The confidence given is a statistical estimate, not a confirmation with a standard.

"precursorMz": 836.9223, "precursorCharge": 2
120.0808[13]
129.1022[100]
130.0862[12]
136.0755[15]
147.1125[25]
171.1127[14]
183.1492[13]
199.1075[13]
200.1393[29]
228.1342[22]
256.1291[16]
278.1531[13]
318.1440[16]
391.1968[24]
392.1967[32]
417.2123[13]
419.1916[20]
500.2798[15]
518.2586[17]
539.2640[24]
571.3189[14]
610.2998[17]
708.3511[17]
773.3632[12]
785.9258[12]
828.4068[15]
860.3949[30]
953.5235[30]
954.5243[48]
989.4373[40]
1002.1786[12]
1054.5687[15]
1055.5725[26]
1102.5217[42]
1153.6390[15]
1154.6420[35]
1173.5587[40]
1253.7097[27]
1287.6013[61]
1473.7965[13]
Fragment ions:
y1-H2O	129.10
y11	1287.60
y9	1102.52
y10	1173.56
y8	989.44
y3	392.20
y7	860.39
int AK	200.14
y1	147.11
y4	539.26
y12++	708.35
y5	610.30
Imm-Y	136.08
prec-NH3++	828.41
b5	500.28
b6	571.32
y2	278.15
Imm-F	120.08
y6	773.36
y1-NH3	130.09
Candidates, best first: {"VSAKNALESYAFNMK": "99%"}
Mods: none
Formula: C74H117N19O23S
Explained intensity: 59%
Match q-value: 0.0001
Order not fixed by the main ion series: V1-A3
Further peaks fit a co-eluting peptide: TPGYVVTPHTMNLLK/2 at m/z 835.95, with b2 199.11, b3 256.13, b4 419.19, b5 518.26, y8 953.52, y9 1054.57, y10 1153.64

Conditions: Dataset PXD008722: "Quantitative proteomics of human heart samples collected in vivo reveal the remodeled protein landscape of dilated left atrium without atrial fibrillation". Derived from Homo sapiens. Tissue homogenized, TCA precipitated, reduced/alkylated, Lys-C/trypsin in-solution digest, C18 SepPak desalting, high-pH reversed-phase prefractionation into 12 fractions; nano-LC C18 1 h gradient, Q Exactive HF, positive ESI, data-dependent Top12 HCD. The sample: material: right atrium biopsy; clinical group: mitral valve regurgitation; fraction: 5. Protease for the digest: trypsin. Fragmentation mode: HCD.